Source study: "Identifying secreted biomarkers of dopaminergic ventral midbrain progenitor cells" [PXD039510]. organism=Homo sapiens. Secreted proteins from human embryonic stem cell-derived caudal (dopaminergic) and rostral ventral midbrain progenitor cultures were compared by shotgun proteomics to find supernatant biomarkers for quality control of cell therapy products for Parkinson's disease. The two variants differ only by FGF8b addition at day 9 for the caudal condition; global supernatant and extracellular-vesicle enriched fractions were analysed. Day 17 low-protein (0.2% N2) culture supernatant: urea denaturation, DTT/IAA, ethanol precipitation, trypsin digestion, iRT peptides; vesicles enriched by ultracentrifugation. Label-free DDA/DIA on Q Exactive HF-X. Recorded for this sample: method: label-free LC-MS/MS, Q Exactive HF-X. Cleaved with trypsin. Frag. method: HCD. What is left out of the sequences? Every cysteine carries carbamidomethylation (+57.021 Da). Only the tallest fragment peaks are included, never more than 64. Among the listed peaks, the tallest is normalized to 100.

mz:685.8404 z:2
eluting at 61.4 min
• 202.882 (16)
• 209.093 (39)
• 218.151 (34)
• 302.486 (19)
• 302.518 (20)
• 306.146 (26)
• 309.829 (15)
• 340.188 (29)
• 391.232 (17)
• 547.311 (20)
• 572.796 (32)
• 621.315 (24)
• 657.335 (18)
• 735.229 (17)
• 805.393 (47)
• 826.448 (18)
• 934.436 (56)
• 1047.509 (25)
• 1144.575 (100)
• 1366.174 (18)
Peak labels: y2 +AK = 218.151, y5 +SLE = 547.311, y7 +EE = 805.393, y8 +E = 934.436, y9 +L = 1047.509, y10 +P = 1144.575, y10(2+) = 572.796, y11(2+) +P = 621.315, b2-H2O = 209.093, b3-H2O = 306.146, internal PLE = 340.188
Candidates, best first:
  EPPLEEESLEAK | 99%
Mods: none; Chemical formula: C59H95N13O24; Matched intensity: 73%; Backbone bonds with an ion: 7 of 11; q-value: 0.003; Source protein: Nestin (NES, P48681); Location: 1121-1132; Organism: Homo sapiens; Cleavage: one end was not made by the enzyme; Residues whose order the peaks leave open: S8-E10, A11-K12